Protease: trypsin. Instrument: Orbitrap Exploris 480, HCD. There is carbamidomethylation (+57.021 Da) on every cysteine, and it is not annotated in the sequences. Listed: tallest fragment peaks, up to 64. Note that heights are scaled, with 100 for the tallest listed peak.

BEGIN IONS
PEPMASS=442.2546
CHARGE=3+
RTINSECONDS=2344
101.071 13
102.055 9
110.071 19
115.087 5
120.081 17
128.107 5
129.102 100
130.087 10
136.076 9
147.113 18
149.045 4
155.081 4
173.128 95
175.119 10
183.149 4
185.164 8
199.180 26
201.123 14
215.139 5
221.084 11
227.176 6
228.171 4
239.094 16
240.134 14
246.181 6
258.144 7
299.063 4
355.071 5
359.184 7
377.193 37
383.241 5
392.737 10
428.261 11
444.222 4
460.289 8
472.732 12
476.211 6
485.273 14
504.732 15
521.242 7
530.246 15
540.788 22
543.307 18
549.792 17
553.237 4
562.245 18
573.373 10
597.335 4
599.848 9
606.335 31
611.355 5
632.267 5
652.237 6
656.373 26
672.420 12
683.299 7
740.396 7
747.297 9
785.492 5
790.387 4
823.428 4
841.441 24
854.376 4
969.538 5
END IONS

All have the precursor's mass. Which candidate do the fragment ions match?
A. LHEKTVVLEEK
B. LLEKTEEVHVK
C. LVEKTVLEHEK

Candidate B. Matched fragment ions of the b and y series: 2 for A, 11 for B and 2 for C.

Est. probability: 99%
What each peak is: {"147.113": "y1", "246.181": "y2", "383.241": "y3", "611.355": "y5", "740.396": "y6", "841.441": "y7", "969.538": "y8", "485.273": "y8++", "549.792": "y9++", "606.335": "y10++", "227.176": "b2", "129.102": "y1-H2O", "130.087": "y1-NH3", "228.171": "y2-H2O", "823.428": "y7-H2O", "540.788": "y9-H2O++", "597.335": "y10-H2O++", "199.180": "a2", "102.055": "E immonium", "110.071": "H immonium"}